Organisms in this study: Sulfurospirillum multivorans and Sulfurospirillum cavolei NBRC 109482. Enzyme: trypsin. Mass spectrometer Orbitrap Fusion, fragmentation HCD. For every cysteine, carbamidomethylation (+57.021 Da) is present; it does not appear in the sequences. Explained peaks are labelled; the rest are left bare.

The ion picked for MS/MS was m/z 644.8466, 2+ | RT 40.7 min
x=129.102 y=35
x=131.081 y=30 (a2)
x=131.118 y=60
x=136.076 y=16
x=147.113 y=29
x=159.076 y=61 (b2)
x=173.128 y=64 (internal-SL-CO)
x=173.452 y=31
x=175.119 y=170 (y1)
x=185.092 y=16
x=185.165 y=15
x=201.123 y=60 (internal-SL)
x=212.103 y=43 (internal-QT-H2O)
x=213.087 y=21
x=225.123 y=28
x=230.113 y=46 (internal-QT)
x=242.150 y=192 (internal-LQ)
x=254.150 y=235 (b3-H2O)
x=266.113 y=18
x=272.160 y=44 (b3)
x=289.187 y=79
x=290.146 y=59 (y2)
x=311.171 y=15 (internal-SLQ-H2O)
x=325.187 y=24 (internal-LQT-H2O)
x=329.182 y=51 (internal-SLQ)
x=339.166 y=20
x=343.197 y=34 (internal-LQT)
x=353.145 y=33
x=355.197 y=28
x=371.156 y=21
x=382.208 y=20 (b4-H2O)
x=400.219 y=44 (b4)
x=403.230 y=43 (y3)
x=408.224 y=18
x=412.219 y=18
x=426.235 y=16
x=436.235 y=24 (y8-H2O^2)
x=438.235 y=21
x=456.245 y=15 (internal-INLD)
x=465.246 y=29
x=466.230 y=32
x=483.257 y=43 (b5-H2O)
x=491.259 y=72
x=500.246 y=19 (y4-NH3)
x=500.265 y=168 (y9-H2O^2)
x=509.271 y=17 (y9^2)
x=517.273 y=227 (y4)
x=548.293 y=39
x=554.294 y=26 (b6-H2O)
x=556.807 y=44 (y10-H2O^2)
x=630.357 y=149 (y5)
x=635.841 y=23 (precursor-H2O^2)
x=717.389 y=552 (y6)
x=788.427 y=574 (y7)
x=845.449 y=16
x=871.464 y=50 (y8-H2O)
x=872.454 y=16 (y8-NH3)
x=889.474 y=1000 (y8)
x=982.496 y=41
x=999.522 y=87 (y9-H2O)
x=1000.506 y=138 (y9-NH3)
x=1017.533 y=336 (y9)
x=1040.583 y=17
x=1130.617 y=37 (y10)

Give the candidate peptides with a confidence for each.
ASLQTASINLDR
How sure: near certain, 99%

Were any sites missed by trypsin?
Zero.

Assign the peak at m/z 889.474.
It is y8 at m/z 889.474: the last 8 residues (TASINLDR), charge 1+.

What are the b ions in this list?
b2, b3 and b4.

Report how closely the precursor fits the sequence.
Calculated m/z 644.8464 implies an error of +0.3 ppm.